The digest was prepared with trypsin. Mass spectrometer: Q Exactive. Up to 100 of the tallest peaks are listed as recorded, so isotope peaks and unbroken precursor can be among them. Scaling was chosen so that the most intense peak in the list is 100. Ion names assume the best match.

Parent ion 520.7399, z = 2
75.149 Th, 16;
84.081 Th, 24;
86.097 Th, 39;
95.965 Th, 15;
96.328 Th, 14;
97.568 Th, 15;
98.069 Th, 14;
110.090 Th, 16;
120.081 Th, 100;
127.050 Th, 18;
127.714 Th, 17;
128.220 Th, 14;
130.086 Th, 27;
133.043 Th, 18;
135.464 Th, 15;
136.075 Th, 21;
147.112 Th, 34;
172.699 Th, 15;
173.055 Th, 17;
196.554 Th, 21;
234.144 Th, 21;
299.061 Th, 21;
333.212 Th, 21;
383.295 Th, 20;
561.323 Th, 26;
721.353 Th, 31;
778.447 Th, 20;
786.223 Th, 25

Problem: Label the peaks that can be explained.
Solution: 84.08: K-NH3 immonium, 86.10: L/I immonium, 120.08: F immonium, 130.09: y1-NH3+, 133.04: C(cam) immonium, 147.11: y1+, 173.06: b2+, 234.14: y2+, 333.21: y3+, 561.32: y5+, 721.35: y6+

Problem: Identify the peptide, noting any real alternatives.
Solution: GDFC(cam)IDVSK
Est. probability: 0.99